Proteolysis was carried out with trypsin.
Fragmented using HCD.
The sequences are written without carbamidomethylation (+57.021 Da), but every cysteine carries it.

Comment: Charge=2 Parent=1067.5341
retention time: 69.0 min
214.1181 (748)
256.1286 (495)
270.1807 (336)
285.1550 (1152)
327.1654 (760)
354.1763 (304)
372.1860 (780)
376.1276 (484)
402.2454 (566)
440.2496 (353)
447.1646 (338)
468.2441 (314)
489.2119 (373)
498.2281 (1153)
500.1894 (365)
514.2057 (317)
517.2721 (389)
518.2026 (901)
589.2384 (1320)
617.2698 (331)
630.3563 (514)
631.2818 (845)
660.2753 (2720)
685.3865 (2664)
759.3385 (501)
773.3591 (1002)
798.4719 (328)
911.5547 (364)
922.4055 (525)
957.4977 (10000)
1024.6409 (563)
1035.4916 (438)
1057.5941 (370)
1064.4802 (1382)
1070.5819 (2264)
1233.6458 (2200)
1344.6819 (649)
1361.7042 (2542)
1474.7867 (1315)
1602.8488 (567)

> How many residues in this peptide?
Number of residues: 19.

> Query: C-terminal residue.
R, that is, arginine.

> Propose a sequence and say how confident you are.
1. [+43.0058]-VAASCGAIQYIPTELDQVR: firm

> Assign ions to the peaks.
- b(2), 214.1181
- b(3), 285.1550
- b(4)-H2O, 354.1763
- b(4), 372.1860
- ASCG internal, 376.1276
- y(3), 402.2454
- b(5)-H2O, 514.2057
- y(4), 517.2721
- b(6), 589.2384
- y(5), 630.3563
- b(7), 660.2753
- b(8), 773.3591
- y(8), 957.4977
- b(10), 1064.4802
- y(9), 1070.5819
- y(10), 1233.6458
- y(11)-NH3, 1344.6819
- y(11), 1361.7042
- y(12), 1474.7867
- y(14), 1602.8488

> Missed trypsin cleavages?
No, none.